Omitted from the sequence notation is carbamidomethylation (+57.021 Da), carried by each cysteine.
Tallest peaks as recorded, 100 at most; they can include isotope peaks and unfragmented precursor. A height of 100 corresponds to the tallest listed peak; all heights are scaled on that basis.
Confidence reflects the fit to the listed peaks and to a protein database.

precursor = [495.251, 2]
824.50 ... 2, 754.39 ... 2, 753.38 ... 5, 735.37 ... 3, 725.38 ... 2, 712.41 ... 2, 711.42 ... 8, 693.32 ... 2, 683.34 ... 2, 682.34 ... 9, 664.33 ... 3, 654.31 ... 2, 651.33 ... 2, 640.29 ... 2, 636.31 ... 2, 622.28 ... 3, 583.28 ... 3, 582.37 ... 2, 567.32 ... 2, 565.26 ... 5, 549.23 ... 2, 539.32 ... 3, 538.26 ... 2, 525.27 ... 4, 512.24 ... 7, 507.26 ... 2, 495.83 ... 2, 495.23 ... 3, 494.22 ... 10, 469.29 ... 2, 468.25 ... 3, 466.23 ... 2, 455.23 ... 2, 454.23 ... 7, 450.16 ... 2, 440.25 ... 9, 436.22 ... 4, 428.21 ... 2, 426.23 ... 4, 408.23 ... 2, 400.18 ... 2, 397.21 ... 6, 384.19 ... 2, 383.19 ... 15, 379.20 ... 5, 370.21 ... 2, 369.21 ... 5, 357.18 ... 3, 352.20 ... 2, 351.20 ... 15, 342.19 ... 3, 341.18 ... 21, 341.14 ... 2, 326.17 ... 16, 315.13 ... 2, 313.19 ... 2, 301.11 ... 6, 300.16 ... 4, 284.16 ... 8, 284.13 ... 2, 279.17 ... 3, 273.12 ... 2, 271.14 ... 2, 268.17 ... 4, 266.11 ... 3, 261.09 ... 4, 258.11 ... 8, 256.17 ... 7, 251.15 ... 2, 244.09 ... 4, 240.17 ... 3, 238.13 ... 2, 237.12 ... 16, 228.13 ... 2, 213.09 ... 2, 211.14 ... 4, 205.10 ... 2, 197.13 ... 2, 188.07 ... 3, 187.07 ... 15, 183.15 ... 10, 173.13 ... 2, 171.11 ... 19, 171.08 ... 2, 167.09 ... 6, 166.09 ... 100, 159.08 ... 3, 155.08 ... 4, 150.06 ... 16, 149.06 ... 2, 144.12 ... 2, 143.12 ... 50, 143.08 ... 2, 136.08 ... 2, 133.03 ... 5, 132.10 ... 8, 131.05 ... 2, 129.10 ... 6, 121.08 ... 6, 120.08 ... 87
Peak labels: immonium F 120.08, immonium F 13C 121.08, internal-AA 143.08, a2 143.12, a2 13C 144.12, internal-GP 155.08, internal-EG-CO 159.08, y1 166.09, y1 13C 167.09, b2 171.11, internal-PI-CO 183.15, internal-EG 187.07, internal-PI 211.14, y2 237.12, y2 13C 238.13, internal-DAA 258.11, internal-GPI 268.17, b3 300.16, internal-PID 326.17, b4 357.18, internal-GPID 383.19, internal-GPID 13C 384.19, internal-IEGP 397.21, a5 426.23, b5-H2O 436.22, b5 454.23, b5 13C 455.23, internal-PIDAA 468.25, a6 539.32, b6 567.32, b7-H2O 664.33, b7 682.34, b7 13C 683.34, a8 725.38, b8-H2O 735.37, b8 753.38, b8 13C 754.39
Top candidate: GIEGPIDAAF
Confidence: high, 98%
Mods: none
Formula: C45H68N10O15
Share of listed intensity explained: 64%
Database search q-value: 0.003
Source protein: Vitronectin (VTN, P04004)
Measured neutral mass: 988.487 Da
Order not shown by the fragments: G1-I2

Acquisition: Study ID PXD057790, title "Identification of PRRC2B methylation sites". Source species: Homo sapiens. Anti-HA immunoprecipitation from HEK 293T cells; S-trap digestion with chymotrypsin, reduction and alkylation, Oasis HLB cleanup; nanoAcquity nanoLC on Q Exactive Plus, DDA Top10; Proteome Discoverer search for arginine methylation. Proteolysis was carried out with chymotrypsin. Fragmentation used: HCD.